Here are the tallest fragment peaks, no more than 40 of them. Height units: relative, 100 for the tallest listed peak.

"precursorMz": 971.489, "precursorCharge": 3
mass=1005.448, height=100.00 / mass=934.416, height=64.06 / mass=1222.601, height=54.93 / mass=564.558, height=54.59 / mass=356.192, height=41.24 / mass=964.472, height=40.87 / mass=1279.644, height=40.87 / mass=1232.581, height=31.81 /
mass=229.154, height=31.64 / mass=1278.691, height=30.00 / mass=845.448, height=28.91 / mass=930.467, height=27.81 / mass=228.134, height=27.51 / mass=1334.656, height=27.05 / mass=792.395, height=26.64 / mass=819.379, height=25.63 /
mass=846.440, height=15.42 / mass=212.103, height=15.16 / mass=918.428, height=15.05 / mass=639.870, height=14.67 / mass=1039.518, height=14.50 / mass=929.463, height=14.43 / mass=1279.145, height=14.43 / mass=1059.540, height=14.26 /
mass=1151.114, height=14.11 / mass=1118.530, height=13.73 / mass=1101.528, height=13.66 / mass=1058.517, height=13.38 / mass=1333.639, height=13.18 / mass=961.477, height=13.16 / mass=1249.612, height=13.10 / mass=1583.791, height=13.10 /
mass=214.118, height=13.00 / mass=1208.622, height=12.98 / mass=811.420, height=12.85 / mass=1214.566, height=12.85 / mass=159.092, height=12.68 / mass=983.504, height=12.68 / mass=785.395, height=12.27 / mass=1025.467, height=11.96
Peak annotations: y7 819.38, y8 +D 934.42, y9 +A 1005.45, y10 +L 1118.53, y11 +N 1232.58, y17 2+ 964.47, b2 +IN 228.13, b3 +Q 356.19, y11-H2O 1214.57, y24-H2O 2+ 1333.64
Shortlist: {"INQLSELADPLKDELNLADSEVDNQK via the M+1 peak": 0.90}
Molecular formula: C123H203N33O48

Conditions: Species sampled: Homo sapiens. Experimental condition: strain: NB4; material: cells; medium: RPMI-1640; method: label-free nanoLC-MS/MS, Q Exactive, Top10 HCD. The protease here was trypsin. Fragmentation method: HCD.